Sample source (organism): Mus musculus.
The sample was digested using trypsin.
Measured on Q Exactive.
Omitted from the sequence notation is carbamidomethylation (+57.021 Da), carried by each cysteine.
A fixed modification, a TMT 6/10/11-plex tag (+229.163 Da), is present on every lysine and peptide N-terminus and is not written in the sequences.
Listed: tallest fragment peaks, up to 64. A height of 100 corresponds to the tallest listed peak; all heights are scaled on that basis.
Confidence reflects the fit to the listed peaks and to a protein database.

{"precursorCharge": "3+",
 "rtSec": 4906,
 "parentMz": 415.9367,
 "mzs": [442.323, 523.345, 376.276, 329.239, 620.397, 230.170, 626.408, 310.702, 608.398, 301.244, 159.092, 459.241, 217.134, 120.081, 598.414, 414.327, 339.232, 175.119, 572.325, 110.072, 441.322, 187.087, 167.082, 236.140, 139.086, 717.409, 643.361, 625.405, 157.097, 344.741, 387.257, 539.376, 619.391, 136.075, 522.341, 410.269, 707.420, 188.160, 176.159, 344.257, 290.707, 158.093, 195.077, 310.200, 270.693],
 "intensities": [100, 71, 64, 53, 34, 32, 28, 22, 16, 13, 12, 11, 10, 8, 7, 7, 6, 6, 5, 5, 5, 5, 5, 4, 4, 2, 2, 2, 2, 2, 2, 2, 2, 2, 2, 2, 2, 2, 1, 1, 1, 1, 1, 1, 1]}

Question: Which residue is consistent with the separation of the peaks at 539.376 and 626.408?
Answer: The separation is 87.032, consistent with serine (S) at residue mass 87.032.

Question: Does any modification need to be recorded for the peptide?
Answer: No, none.

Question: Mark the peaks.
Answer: 376.276 -> y1 +K; 523.345 -> y2 +F; 620.397 -> y3 +P; 310.702 -> y3++; 329.239 -> b1 +V; 442.323 -> b2 +I; 539.376 -> b3 +P; 626.408 -> b4 +S; 608.398 -> b4-H2O; 301.244 -> a1; 414.327 -> a2; 598.414 -> a4; 120.081 -> immonium F; 230.170 -> whole tag

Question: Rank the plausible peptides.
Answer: VIPSPFK - 98%

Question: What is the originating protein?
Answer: Serine hydroxymethyltransferase, mitochondrial (Shmt2, Q9CZN7), residues 263 to 269.